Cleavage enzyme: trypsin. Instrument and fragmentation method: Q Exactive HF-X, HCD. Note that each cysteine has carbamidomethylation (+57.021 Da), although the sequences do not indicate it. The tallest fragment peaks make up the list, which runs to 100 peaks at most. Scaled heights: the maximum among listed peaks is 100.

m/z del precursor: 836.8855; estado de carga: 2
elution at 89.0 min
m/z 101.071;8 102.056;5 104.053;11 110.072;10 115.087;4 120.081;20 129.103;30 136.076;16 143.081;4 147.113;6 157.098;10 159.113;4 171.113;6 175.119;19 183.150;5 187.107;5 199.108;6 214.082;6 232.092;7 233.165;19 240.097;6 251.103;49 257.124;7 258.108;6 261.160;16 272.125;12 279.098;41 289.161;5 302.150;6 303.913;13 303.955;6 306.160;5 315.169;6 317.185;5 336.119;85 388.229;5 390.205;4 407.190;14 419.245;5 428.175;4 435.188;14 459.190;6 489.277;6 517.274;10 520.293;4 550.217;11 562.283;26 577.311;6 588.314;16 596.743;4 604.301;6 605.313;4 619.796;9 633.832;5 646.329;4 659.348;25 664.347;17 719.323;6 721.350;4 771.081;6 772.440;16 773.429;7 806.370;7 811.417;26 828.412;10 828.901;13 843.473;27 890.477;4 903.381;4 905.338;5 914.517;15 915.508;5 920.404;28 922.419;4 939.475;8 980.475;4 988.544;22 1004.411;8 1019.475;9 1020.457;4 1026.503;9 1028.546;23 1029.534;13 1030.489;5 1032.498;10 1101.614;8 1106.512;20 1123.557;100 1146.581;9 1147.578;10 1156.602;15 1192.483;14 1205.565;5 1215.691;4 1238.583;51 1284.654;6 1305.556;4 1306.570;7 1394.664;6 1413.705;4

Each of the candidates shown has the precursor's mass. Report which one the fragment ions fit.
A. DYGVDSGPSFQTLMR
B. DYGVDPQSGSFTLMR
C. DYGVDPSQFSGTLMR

C, peptide DYGVDPSQFSGTLMR. Matched b and y ions by option: 13 for A, 15 for B and 18 for C.

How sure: 0.99
Fragment annotation:
Q immonium: 101.071
M immonium: 104.053
F immonium: 120.081
GV-CO internal: 129.103
Y immonium: 136.076
GV internal: 157.098
y1: 175.119
a2: 251.103
GVD internal: 272.125
b2: 279.098
y2: 306.160
b3: 336.119
a4: 407.190
y3: 419.245
b4: 435.188
y4: 520.293
b5: 550.217
y10++: 562.283
y5: 577.311
y11++: 619.796
y6-H2O: 646.329
y6: 664.347
y7: 811.417
y8: 939.475
y9: 1026.503
y10: 1123.557
y11: 1238.583
y13: 1394.664